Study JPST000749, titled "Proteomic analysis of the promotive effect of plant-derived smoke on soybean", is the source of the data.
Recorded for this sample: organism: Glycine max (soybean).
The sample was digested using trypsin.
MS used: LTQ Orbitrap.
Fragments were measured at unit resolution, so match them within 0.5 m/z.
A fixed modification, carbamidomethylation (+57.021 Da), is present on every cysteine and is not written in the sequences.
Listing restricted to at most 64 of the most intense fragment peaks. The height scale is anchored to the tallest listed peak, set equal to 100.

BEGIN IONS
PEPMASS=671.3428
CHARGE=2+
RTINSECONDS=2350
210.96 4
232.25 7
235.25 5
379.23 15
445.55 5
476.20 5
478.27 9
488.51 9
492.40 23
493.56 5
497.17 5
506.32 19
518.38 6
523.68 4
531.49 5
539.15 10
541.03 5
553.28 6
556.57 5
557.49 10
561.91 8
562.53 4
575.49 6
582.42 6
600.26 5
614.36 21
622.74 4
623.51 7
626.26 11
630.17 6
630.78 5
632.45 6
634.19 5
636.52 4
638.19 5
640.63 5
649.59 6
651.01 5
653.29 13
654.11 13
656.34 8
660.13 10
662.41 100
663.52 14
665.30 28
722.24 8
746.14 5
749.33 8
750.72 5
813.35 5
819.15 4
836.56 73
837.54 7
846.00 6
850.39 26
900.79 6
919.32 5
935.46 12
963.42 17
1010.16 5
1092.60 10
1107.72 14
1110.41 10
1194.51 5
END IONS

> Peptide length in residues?
The peptide has 13 residues.

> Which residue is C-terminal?
That is arginine (R).

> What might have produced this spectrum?
YAGDVSSGIIFGR (prob. 99%)

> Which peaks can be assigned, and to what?
- 232.25: y2
- 379.23: y3
- 492.40: y4
- 749.33: y7
- 836.56: y8
- 935.46: y9
- 1107.72: y11
- 235.25: b2
- 506.32: b5
- 850.39: b9
- 963.42: b10
- 1110.41: b11
- 1092.60: b11-H2O
- 478.27: a5
- 493.56: y4+i
- 837.54: y8+i

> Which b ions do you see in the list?
b2, b5, b9, b10 and b11.

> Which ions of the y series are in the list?
y2, y3, y4, y7, y8, y9 and y11.